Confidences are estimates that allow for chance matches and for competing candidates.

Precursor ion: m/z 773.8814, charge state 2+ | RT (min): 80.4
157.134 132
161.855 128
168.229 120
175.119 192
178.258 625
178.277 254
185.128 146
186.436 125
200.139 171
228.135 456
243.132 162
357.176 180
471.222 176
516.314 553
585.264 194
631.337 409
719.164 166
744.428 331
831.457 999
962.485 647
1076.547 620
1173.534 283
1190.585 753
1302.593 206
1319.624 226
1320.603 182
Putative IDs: {"[Carbamyl]-ALENNMSLDEIVR": "85%"}
PTMs: carbamylation on the N-terminus | Formula: C63H107N19O24S | Calculated monoisotopic mass: 1545.7457 Da | Backbone bonds with an ion: 9 of 12 | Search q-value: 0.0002 | Protein's organism: Mus musculus | Observed mass: 1545.748 Da
Fragment annotation: {"175.119": "y1", "200.139": "a2", "228.135": "b2", "243.132": "int. LE", "357.176": "b3", "471.222": "b4", "516.314": "y4", "585.264": "b5", "631.337": "y5", "744.428": "y6", "831.457": "y7", "962.485": "y8", "1076.547": "y9", "1190.585": "y10", "1302.593": "y11-NH3", "1319.624": "y11"}

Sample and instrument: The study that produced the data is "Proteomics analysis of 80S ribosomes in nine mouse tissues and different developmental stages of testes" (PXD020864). Organism of origin: Mus musculus. Sample conditions: material: liver; time: adult; extract: 80S ribosome (monosome) proteins. enzyme=trypsin. Spectra were acquired by HCD fragmentation; the instrument was Orbitrap Fusion Lumos.